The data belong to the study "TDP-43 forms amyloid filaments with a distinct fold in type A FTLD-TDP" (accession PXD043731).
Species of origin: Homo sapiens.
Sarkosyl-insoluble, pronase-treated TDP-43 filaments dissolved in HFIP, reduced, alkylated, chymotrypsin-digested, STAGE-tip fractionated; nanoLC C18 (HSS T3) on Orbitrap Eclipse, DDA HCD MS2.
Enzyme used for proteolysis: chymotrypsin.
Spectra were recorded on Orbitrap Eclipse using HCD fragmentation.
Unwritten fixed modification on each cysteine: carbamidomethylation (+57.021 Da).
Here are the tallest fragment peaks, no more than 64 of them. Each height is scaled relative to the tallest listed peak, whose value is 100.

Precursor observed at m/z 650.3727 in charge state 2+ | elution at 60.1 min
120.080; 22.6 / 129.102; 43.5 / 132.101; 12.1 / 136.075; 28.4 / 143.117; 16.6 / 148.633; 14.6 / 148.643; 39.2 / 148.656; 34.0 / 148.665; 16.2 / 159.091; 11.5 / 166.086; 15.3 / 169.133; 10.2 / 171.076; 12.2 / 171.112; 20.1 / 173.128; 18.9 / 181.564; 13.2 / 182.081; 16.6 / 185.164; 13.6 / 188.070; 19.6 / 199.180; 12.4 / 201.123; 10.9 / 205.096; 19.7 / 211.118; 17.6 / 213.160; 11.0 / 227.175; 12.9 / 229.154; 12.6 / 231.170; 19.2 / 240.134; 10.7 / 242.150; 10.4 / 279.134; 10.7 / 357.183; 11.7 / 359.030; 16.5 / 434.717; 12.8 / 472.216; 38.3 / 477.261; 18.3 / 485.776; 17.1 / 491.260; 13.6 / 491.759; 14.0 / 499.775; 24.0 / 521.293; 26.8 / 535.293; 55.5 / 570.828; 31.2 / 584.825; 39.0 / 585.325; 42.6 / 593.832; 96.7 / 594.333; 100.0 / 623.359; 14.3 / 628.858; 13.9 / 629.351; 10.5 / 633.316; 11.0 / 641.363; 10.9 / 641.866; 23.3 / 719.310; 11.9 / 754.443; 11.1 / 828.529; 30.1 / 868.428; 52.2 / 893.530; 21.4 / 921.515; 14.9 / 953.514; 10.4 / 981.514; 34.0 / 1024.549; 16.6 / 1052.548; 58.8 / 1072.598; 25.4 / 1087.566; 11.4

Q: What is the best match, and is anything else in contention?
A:
* AREDRTVGLAVL - 99%

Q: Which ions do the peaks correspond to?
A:
y1: 132.10
y2: 231.17
y8: 828.53
y10: 1072.60
b3: 357.18
b4: 472.22
b9^2: 499.78
b10^2: 535.29
b11^2: 584.83
y2-H2O: 213.16
b2-NH3: 211.12
b8-NH3: 868.43
b8-NH3^2: 434.72
b9-NH3: 981.51
b9-NH3^2: 491.26
b10-NH3: 1052.55
precursor-H2O^2: 641.36
precursor-NH3^2: 641.87
GLA internal: 242.15
b9-NH3^2 13C: 491.76
b11^2 13C: 585.33